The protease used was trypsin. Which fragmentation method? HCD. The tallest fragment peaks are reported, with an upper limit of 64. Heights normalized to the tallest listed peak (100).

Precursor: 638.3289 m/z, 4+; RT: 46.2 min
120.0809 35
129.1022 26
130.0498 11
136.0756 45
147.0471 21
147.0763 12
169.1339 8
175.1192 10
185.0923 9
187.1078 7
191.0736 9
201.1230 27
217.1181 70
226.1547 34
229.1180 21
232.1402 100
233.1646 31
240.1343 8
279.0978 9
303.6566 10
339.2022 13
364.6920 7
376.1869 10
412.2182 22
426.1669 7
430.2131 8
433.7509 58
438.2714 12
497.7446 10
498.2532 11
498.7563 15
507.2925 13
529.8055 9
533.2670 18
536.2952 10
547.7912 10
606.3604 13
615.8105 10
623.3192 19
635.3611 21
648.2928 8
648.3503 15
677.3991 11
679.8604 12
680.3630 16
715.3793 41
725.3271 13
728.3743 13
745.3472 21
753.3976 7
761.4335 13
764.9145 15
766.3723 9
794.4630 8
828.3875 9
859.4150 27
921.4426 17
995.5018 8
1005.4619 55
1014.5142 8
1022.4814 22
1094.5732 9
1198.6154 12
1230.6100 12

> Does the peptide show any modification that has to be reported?
Yes. Reportable: oxidation on M6.

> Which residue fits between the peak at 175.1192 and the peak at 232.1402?
The gap comes to 57.0210. The residue that fits is glycine (G), residue mass 57.0215.

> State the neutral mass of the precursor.
With 1.00728 as the proton mass, (m/z − 1.00728) × 4 = 2549.286 Da.

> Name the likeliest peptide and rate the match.
VEVRPM(+15.99)MYVALTYDHRLIDGR
P(correct): 0.95
Alternative assignments: -

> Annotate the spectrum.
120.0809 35 ?
129.1022 26 ?
130.0498 11 ?
136.0756 45 immonium Y
147.0471 21 ?
147.0763 12 ?
169.1339 8 ?
175.1192 10 y1
185.0923 9 ?
187.1078 7 ?
191.0736 9 ?
201.1230 27 a2
217.1181 70 ?
226.1547 34 ?
229.1180 21 b2
232.1402 100 y2
233.1646 31 ?
240.1343 8 ?
279.0978 9 int. YD
303.6566 10 ?
339.2022 13 ?
364.6920 7 b6 2+
376.1869 10 ?
412.2182 22 ?
426.1669 7 ?
430.2131 8 b7 2+
433.7509 58 y7 2+
438.2714 12 ?
497.7446 10 ?
498.2532 11 ?
498.7563 15 ?
507.2925 13 ?
529.8055 9 ?
533.2670 18 ?
536.2952 10 ?
547.7912 10 ?
606.3604 13 ?
615.8105 10 ?
623.3192 19 y10 2+
635.3611 21 ?
648.2928 8 ?
648.3503 15 ?
677.3991 11 ?
679.8604 12 y11 2+
680.3630 16 y11 2+ 13C
715.3793 41 y12 2+
725.3271 13 ?
728.3743 13 b6
745.3472 21 ?
753.3976 7 ?
761.4335 13 ?
764.9145 15 y13 2+
766.3723 9 ?
794.4630 8 ?
828.3875 9 ?
859.4150 27 b7
921.4426 17 ?
995.5018 8 ?
1005.4619 55 ?
1014.5142 8 ?
1022.4814 22 b8
1094.5732 9 ?
1198.6154 12 ?
1230.6100 12 ?

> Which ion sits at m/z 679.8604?
m/z 679.8604, ion y11 2+, the last 11 residues (LTYDHRLIDGR), charge 2+.

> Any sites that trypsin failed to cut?
Missed cleavages: 1; C-terminal to R16.

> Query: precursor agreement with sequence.
m/z calculated: 638.3293. Resulting error: -0.7 ppm.

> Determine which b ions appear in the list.
b2, b6, b7 and b8.